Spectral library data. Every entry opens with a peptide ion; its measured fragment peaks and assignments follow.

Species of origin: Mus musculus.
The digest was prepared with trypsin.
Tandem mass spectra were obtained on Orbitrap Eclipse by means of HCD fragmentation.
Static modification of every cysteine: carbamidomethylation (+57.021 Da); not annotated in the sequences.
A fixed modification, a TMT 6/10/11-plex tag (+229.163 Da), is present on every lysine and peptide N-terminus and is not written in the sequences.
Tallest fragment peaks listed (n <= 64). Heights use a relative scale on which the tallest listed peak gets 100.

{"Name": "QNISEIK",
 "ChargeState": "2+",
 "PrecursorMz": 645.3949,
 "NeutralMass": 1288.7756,
 "peakList": {"1135.662": 4, "1134.665": 4, "1132.654": 5, "1131.655": 3, "1060.619": 2, "932.559": [3, "y6"], "914.514": [3, "b6"], "886.518": [1, "a6"], "818.518": [2, "y5"], "801.429": [11, "b5"], "783.419": [1, "b5-H2O"], "773.435": [4, "a5"], "717.362": 1, "705.434": [10, "y4"], "696.322": 1, "672.387": [6, "b4"], "668.327": 2, "636.881": [1, "p-NH3^2"], "628.386": 23, "618.402": [4, "y3"], "585.355": [6, "b3"], "557.360": [9, "a3"], "556.401": 1, "533.259": 1, "531.370": 5, "517.281": 2, "513.359": 20, "489.359": [9, "y2"], "485.364": 8, "473.255": 2, "472.271": [18, "b2"], "471.312": 1, "444.276": [5, "a2"], "416.234": 3, "414.291": 60, "386.296": 11, "376.276": [17, "y1"], "358.229": [15, "b1"], "345.197": 1, "343.254": 45, "342.270": 3, "330.234": [11, "a1"], "315.259": 25, "301.244": 1, "301.207": 3, "273.212": 3, "248.181": 4, "247.197": 7, "230.177": 1, "230.170": [100, "cleaved tag"], "229.186": 2, "229.167": 1, "228.134": 2, "200.139": 2, "188.159": 8, "186.153": 6, "181.574": 2, "176.159": 6, "175.156": 3, "175.119": 2, "173.149": 7, "136.076": 2, "133.061": 2, "110.071": 6}}
Confidence: very high